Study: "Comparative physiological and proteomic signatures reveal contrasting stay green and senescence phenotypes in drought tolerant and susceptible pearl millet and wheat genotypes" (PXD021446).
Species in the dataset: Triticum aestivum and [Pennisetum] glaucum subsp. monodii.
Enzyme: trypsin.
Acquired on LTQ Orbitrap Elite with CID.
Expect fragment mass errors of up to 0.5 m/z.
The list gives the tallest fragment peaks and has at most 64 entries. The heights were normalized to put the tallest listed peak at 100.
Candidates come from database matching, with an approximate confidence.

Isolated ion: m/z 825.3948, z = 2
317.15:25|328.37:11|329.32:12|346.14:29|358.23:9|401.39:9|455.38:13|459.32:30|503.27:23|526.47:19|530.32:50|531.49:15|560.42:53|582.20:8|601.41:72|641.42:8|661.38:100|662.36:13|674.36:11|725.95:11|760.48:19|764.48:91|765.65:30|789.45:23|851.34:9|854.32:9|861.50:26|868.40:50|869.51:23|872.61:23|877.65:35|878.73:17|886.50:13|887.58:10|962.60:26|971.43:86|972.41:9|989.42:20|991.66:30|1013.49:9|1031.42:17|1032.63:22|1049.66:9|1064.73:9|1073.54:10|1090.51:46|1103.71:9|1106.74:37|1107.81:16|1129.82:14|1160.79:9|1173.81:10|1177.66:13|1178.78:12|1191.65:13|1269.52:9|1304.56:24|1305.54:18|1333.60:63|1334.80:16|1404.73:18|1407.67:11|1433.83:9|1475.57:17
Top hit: [+42.0106]-GSVDASETTVTGWAAR
Reliability: 95%
Other possibilities: none in contention
Formula: C69H108N20O27 | Monoisotopic mass: 1648.7693 Da | Error: +3.5 ppm | Explained intensity: 38% | Bond coverage: 9 of 15 | Measured neutral mass: 1648.775 Da | Order not fixed by the main ion series: G1-E7
Labelled peaks:
317.15 y3
503.27 y4
560.42 y5
661.38 y6
662.36 y6 M+1
760.48 y7
789.45 b8
861.50 y8
962.60 y9
971.43 b10-H2O
972.41 b10-H2O M+1
989.42 b10
1090.51 b11
1333.60 b13
1404.73 b14
1475.57 b15